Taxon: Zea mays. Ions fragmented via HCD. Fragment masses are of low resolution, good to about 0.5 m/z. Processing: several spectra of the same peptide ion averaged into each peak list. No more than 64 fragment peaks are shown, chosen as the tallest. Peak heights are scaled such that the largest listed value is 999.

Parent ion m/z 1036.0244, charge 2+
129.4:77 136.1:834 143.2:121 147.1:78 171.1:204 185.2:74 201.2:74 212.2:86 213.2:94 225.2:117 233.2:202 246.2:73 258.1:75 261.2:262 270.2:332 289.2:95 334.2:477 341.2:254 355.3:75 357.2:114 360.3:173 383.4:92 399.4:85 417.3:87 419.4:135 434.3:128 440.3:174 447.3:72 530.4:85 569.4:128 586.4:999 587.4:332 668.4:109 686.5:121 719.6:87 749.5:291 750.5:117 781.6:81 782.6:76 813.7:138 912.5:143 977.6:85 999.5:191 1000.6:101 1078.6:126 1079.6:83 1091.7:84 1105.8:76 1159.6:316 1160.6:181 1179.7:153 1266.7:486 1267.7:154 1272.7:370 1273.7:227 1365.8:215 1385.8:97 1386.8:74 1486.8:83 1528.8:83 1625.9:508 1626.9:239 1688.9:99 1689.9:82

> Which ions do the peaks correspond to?
136.1: Imm-Y
143.2: a2
147.1: y1
171.1: b2
246.2: y2
270.2: b3
355.3: a4
357.2: y3-H2O
383.4: b4
569.4: y5-NH3
586.4: y5
587.4: y5 iso1
668.4: b7-H2O
686.5: b7
749.5: y6
750.5: y6 iso1
781.6: b8-H2O
912.5: y7
999.5: y8
1000.6: y8 iso1
1159.6: y9 or b11
1272.7: y10
1273.7: y10 iso1
1385.8: y11
1386.8: y11 iso1
1486.8: y12
1688.9: y14
1689.9: y14 iso1

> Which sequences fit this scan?
1. GLVLSDTILC(cam)SYYPNEVK - confident

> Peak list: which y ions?
y1, y2, y5, y6, y7, y8, y10, y11, y12 and y14.

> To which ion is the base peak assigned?
The peak at m/z 586.4 is the ion y5, which here means the last 5 residues (PNEVK), charge 1+.

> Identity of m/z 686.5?
mz=686.5; ion=b7; description=the first 7 residues (GLVLSDT), charge 1+